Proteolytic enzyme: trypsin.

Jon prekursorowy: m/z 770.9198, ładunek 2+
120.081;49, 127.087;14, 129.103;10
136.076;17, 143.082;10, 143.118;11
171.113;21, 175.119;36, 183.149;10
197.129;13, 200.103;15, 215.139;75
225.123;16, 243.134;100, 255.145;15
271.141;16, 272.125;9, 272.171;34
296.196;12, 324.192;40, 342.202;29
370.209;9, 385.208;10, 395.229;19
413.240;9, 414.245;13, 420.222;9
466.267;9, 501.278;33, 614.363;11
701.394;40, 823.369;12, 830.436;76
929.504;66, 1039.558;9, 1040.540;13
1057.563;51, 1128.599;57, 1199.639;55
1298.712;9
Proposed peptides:
#1 ELVAAQVESISAAPR, 0.99
Chemical formula: C66H113N19O23; Calculated monoisotopic mass: 1539.8257 Da; Intensity explained: 85%; Bond coverage: 12 of 14; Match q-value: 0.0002; Source protein: Uncharacterized protein (PTSG_10028, F2UPA7); Protein positions: 282-296; Species: Salpingoeca rosetta; Measured neutral mass: 1539.825 Da; Order taken from the database: E1-L2
Interpreted peaks: b2 at 243.13 | y8 at 830.44 | a2 at 215.14 | y9 at 929.50 | y11 at 1128.60 | y12 at 1199.64 | y10 at 1057.56 | y7 at 701.39 | b3-H2O at 324.19 | y1 at 175.12 | y2 at 272.17 | y5 at 501.28 | b3 at 342.20 | int. VA at 171.11 | b4-H2O at 395.23 | b2-H2O at 225.12 | int. AAQ at 271.14 | y2-NH3 at 255.15 | int. AQ at 200.10 | y10-NH3 at 1040.54 | y4 at 414.25 | y6 at 614.36 | int. VA-CO at 143.12 | int. AA at 143.08 | b5-H2O at 466.27 | int. VAAQ at 370.21 | b4 at 413.24 | y13 at 1298.71 | y10-H2O at 1039.56